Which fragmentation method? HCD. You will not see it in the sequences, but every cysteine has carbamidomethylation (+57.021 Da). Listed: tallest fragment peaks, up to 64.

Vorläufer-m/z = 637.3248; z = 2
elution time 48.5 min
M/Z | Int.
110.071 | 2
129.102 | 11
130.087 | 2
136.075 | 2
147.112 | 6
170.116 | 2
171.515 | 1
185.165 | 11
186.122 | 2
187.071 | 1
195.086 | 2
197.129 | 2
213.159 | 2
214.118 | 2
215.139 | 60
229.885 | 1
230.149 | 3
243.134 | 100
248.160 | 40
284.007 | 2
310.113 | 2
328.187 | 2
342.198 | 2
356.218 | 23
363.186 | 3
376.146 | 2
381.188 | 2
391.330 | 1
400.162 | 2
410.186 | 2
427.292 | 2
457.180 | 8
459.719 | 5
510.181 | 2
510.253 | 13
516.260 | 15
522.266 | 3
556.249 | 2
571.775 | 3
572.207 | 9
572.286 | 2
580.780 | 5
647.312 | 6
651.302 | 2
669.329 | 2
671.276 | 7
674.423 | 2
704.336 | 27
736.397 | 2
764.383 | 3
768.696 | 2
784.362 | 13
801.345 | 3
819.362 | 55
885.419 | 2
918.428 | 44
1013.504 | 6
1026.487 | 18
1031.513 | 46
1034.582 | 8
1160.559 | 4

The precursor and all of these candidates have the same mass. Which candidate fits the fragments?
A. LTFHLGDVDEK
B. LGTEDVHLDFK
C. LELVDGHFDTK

C. b and y ions matched: 4 for A, 3 for B and 17 for C.

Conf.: confident
Matched peaks: y1 at 147.112 | y2 at 248.160 | y3 at 363.186 | y4 at 510.253 | y5 at 647.312 | y6 at 704.336 | y7 at 819.362 | y7 2+ at 410.186 | y8 at 918.428 | y8 2+ at 459.719 | y9 at 1031.513 | y9 2+ at 516.260 | y10 at 1160.559 | y10 2+ at 580.780 | b2 at 243.134 | b3 at 356.218 | b9 at 1026.487 | y1-H2O at 129.102 | y1-NH3 at 130.087 | y2-H2O at 230.149 | y7-H2O at 801.345 | y9-H2O at 1013.504 | y10-H2O 2+ at 571.775 | a2 at 215.139 | internal LV-CO at 185.165 | internal GH at 195.086 | internal LV at 213.159 | internal DGH at 310.113 | internal LVD at 328.187 | internal HFD at 400.162 | internal DGHF at 457.180 | immonium H at 110.071